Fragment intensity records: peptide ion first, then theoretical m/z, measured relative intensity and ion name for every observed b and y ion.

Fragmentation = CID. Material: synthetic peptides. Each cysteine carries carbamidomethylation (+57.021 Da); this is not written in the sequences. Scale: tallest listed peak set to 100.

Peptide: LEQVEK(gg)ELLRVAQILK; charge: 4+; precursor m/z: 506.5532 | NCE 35
(243.134; 9) "b2"
(371.193; 6) "b3"
(414.277; 1) "y7++"
(421.224; 2) "b6++"
(470.261; 3) "b4"
(470.819; 20) "y8++"
(475.636; 19) "y11+++"
(484.612; 1) "b11+++"
(485.746; 2) "b7++"
(518.651; 5) "y12+++"
(527.361; 13) "y9++"
(550.977; 4) "b13+++"
(551.673; 17) "y13+++"
(588.672; 100) "b14+++"
(591.882; 19) "y10++"
(594.360; 22) "y14+++"
(599.304; 5) "b5"
(637.374; 28) "y15+++"
(712.951; 10) "y11++"
(777.472; 6) "y12++"
(825.962; 3) "b13++"
(827.007; 3) "y13++"
(827.546; 2) "y7"
(882.504; 2) "b14++"

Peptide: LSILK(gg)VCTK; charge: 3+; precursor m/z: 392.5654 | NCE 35
(124.584; 2) "y2++"
(147.113; 3) "y1"
(201.123; 21) "b2"
(204.599; 1) "y3++"
(248.160; 5) "y2"
(254.133; 3) "y4++"
(314.207; 13) "b3"
(335.218; 16) "b5++"
(375.202; 68) "y5++"
(384.753; 14) "b6++"
(408.191; 22) "y3"
(427.292; 14) "b4"
(431.744; 38) "y6++"
(464.768; 3) "b7++"
(488.286; 100) "y7++"
(507.260; 29) "y4"
(515.292; 3) "b8++"
(531.802; 71) "y8++"
(669.429; 3) "b5"
(749.397; 3) "y5"
(862.482; 1) "y6"

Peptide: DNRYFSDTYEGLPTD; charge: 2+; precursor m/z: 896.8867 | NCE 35
(332.145; 40) "y3"
(445.229; 2) "y4"
(502.251; 3) "y5"
(549.242; 2) "b4"
(581.744; 1) "b9++"
(631.293; 5) "y6"
(674.776; 2) "b11++"
(696.310; 8) "b5"
(731.318; 7) "b12++"
(779.844; 3) "b13++"
(782.352; 2) "y13++"
(783.342; 5) "b6"
(794.357; 6) "y7"
(830.368; 11) "b14++"
(839.373; 4) "y14++"
(999.417; 6) "b8"
(1010.431; 2) "y9"
(1097.463; 6) "y10"
(1162.480; 8) "b9"
(1244.532; 2) "y11"
(1291.523; 14) "b10"
(1348.544; 4) "b11"
(1407.595; 2) "y12"
(1461.628; 100) "b12"

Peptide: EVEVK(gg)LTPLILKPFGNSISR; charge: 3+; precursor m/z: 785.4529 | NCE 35
(229.118; 1) "b2"
(358.161; 7) "b3"
(439.230; 20) "y8++"
(457.229; 13) "b4"
(503.277; 13) "y9++"
(559.819; 11) "y10++"
(562.322; 1) "b9++"
(576.310; 2) "y5"
(616.362; 6) "y11++"
(618.864; 4) "b10++"
(633.331; 52) "y6"
(672.904; 6) "y12++"
(675.406; 2) "b11++"
(699.367; 7) "b5"
(721.430; 42) "y13++"
(739.453; 2) "b12++"
(771.954; 100) "y14++"
(780.400; 1) "y7"
(812.451; 5) "b6"
(828.496; 74) "y15++"
(861.514; 1) "b14++"
(877.453; 94) "y8"
(890.024; 7) "b15++"
(913.499; 10) "b7"
(947.046; 2) "b16++"
(949.565; 55) "y16++"
(990.562; 2) "b17++"
(999.099; 43) "y17++"
(1005.548; 10) "y9"
(1010.552; 1) "b8"
(1047.104; 4) "b18++"
(1063.620; 29) "y18++"
(1090.620; 1) "b19++"
(1113.154; 1) "y19++"
(1118.632; 5) "y10"
(1123.636; 1) "b9"
(1236.720; 4) "b10"
(1349.804; 5) "b11"
(1441.853; 1) "y13"

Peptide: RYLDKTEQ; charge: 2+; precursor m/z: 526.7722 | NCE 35
(276.119; 7) "y2"
(320.172; 7) "b2"
(367.190; 4) "y6++"
(377.167; 12) "y3"
(389.216; 4) "b6++"
(433.256; 32) "b3"
(448.722; 4) "y7++"
(453.738; 73) "b7++"
(505.262; 62) "y4"
(548.283; 100) "b4"
(620.289; 11) "y5"
(676.378; 71) "b5"
(733.373; 9) "y6"
(777.425; 23) "b6"
(896.436; 9) "y7"
(906.468; 86) "b7"

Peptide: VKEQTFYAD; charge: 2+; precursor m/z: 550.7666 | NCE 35
(205.082; 28) "y2"
(228.171; 14) "b2"
(357.213; 6) "b3"
(367.198; 5) "b6++"
(368.145; 48) "y3"
(448.729; 10) "b7++"
(484.248; 65) "b8++"
(485.272; 36) "b4"
(501.232; 3) "y8++"
(515.214; 44) "y4"
(586.320; 34) "b5"
(616.261; 38) "y5"
(733.388; 78) "b6"
(744.320; 7) "y6"
(873.362; 42) "y7"
(896.451; 100) "b7"
(967.488; 45) "b8"
(1001.457; 7) "y8"

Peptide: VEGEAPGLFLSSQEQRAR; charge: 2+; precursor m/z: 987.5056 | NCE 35
(415.182; 2) "b4"
(530.316; 7) "y4"
(611.320; 1) "y10++"
(659.358; 1) "y5"
(696.373; 2) "y12++"
(744.900; 25) "y13++"
(753.378; 2) "b8"
(780.418; 70) "y14++"
(844.939; 3) "y15++"
(864.931; 7) "b16++"
(873.450; 100) "y16++"
(874.449; 6) "y7"
(900.446; 2) "b9"
(937.971; 2) "y17++"
(961.481; 4) "y8"
(1013.530; 1) "b10"
(1074.565; 1) "y9"
(1187.594; 1) "b12"
(1221.633; 2) "y10"
(1315.653; 1) "b13"
(1444.695; 2) "b14"
(1488.792; 2) "y13"
(1728.855; 2) "b16"
(1799.892; 4) "b17"

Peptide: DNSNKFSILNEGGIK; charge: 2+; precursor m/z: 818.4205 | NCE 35
(317.109; 3) "b3"
(374.240; 14) "y4"
(397.177; 1) "b7++"
(431.152; 4) "b4"
(503.282; 9) "y5"
(539.301; 1) "y10++"
(559.247; 4) "b5"
(567.283; 1) "b10++"
(603.348; 5) "y11++"
(617.325; 26) "y6"
(660.370; 10) "y12++"
(688.826; 11) "b13++"
(703.886; 21) "y13++"
(706.315; 22) "b6"
(730.409; 44) "y7"
(745.368; 2) "b14++"
(760.907; 100) "y14++"
(793.348; 6) "b7"
(843.493; 20) "y8"
(906.432; 9) "b8"
(930.525; 84) "y9"
(1019.516; 8) "b9"
(1077.594; 91) "y10"
(1133.559; 3) "b10"
(1205.689; 12) "y11"
(1262.601; 6) "b11"
(1319.732; 4) "y12"
(1376.644; 3) "b13"
(1406.764; 1) "y13"
(1489.728; 6) "b14"

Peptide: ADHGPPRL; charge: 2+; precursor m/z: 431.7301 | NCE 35
(324.130; 16) "b3"
(338.698; 100) "y6++"
(366.183; 7) "b7++"
(381.152; 15) "b4"
(396.212; 6) "y7++"
(482.309; 28) "y4"
(539.330; 44) "y5"

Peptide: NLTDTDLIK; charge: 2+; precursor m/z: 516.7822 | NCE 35
(228.134; 34) "b2"
(260.197; 1) "y2"
(329.182; 6) "b3"
(373.281; 1) "y3"
(444.209; 1) "b4"
(459.761; 6) "y8++"
(488.308; 2) "y4"
(589.356; 4) "y5"
(704.383; 22) "y6"
(805.430; 100) "y7"
(886.452; 4) "b8"

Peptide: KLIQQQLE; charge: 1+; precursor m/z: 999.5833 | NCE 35
(355.270; 3) "b3"
(483.329; 9) "b4"
(517.262; 3) "y4"
(611.388; 31) "b5"
(645.320; 7) "y5"
(739.446; 30) "b6"
(758.404; 6) "y6"
(852.530; 100) "b7"
(871.488; 5) "y7"

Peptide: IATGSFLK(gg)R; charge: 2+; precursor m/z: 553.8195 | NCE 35
(175.119; 5) "y1"
(185.128; 6) "b2"
(286.176; 6) "b3"
(343.198; 2) "b4"
(382.724; 3) "y5++"
(411.235; 3) "y6++"
(417.257; 15) "y2"
(430.230; 3) "b5"
(461.759; 100) "y7++"
(497.277; 38) "y8++"
(530.341; 19) "y3"
(577.298; 2) "b6"
(677.409; 19) "y4"
(690.382; 3) "b7"
(764.441; 13) "y5"
(821.463; 20) "y6"
(922.510; 29) "y7"
(932.520; 8) "b8"
(993.548; 3) "y8"